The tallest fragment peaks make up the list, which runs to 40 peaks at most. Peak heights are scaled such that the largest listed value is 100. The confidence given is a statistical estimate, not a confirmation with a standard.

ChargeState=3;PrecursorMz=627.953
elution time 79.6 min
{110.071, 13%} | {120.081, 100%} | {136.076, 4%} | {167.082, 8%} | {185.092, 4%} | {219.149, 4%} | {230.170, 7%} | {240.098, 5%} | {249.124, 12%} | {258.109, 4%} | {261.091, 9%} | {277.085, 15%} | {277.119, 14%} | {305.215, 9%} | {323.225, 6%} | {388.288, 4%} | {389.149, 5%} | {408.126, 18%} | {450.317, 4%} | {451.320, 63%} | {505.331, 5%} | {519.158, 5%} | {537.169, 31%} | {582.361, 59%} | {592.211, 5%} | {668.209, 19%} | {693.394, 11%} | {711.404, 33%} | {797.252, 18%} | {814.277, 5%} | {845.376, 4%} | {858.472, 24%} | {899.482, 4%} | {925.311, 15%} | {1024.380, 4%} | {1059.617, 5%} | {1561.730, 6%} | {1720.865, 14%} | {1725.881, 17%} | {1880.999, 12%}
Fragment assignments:
y1 +K(+304.21)	451.320
y2 +M	582.361
y3 +E	711.404
y4 +F	858.472
b2 +M(+15.99)E	277.085
b3 +M	408.126
b4 +E	537.169
b5 +M	668.209
b6 +E	797.252
b7 +Q	925.311
b8 +V	1024.380
y3-18	693.394
b4-18	519.158
internal EQ-18	240.098
internal FE-28	249.124
internal EQ	258.109
internal EM	261.091
internal FE	277.119
internal MEQ	389.149
Imm-F	120.081
whole tag	305.215
Possible peptides:
- M(+15.99)EMEMEQVFEMK(+304.21), likely, 80%
- MEM(+15.99)EMEQVFEMK(+304.21), long shot, 15%
The fragments leave the site open.

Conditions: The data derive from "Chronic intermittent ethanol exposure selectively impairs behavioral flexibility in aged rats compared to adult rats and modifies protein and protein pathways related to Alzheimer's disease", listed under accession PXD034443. Species sampled: Rattus norvegicus. Sample conditions: material: hippocampus; time: young adult (8 weeks old at start); tmt mix: ethanol gavage and water gavage rats; fraction: 10. Cleaved with trypsin. Analysis was carried out on Q Exactive HF.